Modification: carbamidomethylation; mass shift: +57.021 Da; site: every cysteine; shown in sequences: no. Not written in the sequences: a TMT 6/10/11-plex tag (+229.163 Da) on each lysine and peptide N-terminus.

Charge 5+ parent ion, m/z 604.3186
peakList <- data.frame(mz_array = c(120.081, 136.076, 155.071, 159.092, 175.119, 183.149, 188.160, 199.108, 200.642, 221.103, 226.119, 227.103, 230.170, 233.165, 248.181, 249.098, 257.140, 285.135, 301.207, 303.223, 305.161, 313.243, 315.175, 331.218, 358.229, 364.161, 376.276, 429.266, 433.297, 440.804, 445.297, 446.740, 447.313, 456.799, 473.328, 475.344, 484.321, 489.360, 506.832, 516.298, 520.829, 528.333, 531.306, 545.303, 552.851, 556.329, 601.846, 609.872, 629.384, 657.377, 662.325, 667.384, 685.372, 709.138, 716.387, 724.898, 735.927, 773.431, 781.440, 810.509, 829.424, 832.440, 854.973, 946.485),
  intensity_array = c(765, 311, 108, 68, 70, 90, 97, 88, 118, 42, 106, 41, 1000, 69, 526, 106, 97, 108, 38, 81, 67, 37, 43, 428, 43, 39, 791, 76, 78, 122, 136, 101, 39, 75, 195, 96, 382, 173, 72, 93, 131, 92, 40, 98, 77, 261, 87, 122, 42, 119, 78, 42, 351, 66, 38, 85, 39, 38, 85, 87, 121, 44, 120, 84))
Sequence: TPQEFNPEHFLDDNHSFKK (high, 99%)
Modified residues: only the fixed ones
Calculated monoisotopic mass: 3016.5652 Da
Error: -2.8 ppm
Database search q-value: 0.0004
Protein match: Cytochrome P450 2F2 (Cyp2f2, P33267)
Measured neutral mass: 3016.557 Da
Residues whose order the peaks leave open: P2-Q3, P7-H9, F17-K18
Peak identities:
intact tag: 230.170
y1: 376.276
immonium F: 120.081
b1: 331.218
y4^2+: 484.321
b4: 685.372
b3: 556.329
y3^2+: 440.804
y6^2+: 609.872
y10^2+: 854.973
a4: 657.377
HF internal: 285.135
PQ internal: 226.119
HF-28 internal: 257.140
a3: 528.333
PE-28 internal: 199.108
y8^2+: 724.898
y9^2+: 781.440
b6: 946.485
a1: 303.223
y5^2+: 552.851
b5: 832.440
y7^2+: 667.384
PE internal: 227.103
PEH internal: 364.161
y8-17^2+: 716.387

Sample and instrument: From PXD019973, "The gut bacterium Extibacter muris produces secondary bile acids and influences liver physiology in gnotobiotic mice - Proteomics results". Source organism: Mus musculus. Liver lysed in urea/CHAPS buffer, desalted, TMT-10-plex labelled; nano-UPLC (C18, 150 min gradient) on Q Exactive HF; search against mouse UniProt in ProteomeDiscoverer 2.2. Conditions of this sample: material: liver. The digesting enzyme was trypsin. The instrument was Q Exactive HF.